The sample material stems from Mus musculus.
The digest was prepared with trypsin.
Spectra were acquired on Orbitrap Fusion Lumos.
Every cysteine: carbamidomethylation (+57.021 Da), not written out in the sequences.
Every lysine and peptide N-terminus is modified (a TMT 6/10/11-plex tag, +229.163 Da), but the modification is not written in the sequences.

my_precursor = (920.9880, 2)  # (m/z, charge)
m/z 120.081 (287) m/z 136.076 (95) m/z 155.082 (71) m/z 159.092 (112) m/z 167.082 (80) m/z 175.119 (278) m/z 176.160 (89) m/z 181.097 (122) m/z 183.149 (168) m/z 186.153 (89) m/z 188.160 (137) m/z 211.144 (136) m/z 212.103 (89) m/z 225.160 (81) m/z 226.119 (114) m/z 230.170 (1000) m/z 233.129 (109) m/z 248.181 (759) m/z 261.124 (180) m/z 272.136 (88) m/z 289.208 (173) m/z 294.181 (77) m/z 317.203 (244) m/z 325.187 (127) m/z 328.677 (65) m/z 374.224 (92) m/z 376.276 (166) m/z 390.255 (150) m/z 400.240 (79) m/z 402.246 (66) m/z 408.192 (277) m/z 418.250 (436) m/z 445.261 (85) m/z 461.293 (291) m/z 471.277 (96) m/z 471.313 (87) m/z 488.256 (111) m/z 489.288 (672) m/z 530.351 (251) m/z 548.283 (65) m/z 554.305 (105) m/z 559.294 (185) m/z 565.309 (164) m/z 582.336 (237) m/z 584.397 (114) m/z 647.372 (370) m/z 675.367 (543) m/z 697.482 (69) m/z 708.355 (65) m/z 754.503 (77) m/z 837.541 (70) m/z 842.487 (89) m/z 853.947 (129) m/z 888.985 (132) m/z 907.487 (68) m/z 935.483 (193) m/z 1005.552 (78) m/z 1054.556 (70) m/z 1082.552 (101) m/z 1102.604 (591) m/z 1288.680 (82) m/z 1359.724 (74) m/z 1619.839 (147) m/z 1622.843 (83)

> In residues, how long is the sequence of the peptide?
Number of residues: 13.

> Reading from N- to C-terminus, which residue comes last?
Arginine, R.

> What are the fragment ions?
  175.119 y1 +R
  402.246 y3 +LN
  317.203 b1 +S
  418.250 b2 +T
  489.288 b3 +A
  675.367 b4 +W
  935.483 b6 +PY
  1082.552 b7 +F
  272.136 y2-NH3
  582.336 y5-CH4SO
  842.487 y7-CH4SO
  1005.552 y8-CH4SO
  1102.604 y9-CH4SO
  1288.680 y10-CH4SO
  1359.724 y11-CH4SO
  400.240 b2-H2O
  471.277 b3-H2O
  289.208 a1
  390.255 a2
  461.293 a3
  647.372 a4
  907.487 a6
  1054.556 a7
  888.985 p-CH4SO(2+)
  408.192 PYF internal
  120.081 immonium F
  136.076 immonium Y
  159.092 immonium W
  230.170 cleaved tag

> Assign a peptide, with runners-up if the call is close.
STAWPYFLPM(ox)LNR
Match probability: 0.99
Another precursor seems to contribute: QILLGPNTGLSGGM(ox)PGALPPLPGK (3+, m/z 920.54): y1 376.276, b2 471.313, y3 530.351, b3 584.397, b4 697.482, b5 754.503, y6 837.541